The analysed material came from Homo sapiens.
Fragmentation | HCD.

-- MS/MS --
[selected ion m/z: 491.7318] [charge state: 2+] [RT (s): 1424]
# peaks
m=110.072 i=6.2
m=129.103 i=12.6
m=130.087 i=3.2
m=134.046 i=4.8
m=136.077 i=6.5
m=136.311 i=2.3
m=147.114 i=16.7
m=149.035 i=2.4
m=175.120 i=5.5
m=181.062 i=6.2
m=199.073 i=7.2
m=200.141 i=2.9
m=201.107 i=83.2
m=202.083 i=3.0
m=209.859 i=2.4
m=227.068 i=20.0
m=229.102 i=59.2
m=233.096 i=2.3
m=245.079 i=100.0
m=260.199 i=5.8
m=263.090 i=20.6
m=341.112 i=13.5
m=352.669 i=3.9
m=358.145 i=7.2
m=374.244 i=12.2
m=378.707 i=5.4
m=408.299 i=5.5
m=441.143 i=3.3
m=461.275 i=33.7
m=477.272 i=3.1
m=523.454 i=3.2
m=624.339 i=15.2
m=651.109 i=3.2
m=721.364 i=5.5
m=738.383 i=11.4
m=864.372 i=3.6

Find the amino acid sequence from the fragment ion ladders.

Precursor (2+) at m/z 491.7318: neutral mass 981.449 Da.

y series read C-terminus first; origin at water plus a proton (19.018):
y1 147.114: +128.096 = K
y2 260.199: +113.085 = L/I
y3 374.244: +114.045 = N
y4 461.275: +87.031 = S
y5 624.339: +163.064 = Y
y6 738.383: +114.044 = N
From the end of the y ladder to the whole peptide (MH+): 244.07 = possibly D + E, or M(+15.99) + P (order not shown)

Putting the steps together: <244.07>NYSNLK. This is not a full sequence. Read L as L or I.

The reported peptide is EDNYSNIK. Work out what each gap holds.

244.07: ED, 244.070 by calculation
Peptide mass: 981.440 Da (calculated).

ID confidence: 0.99
Peak annotations: y1-H2O 129.103; y1-NH3 130.087; Imm-Y 136.077; y1 147.114; internal SN 202.083; b2-H2O 227.068; b2 245.079; y2 260.199; b3-H2O 341.112; y3 374.244; y4 461.275; y5 624.339; y6 738.383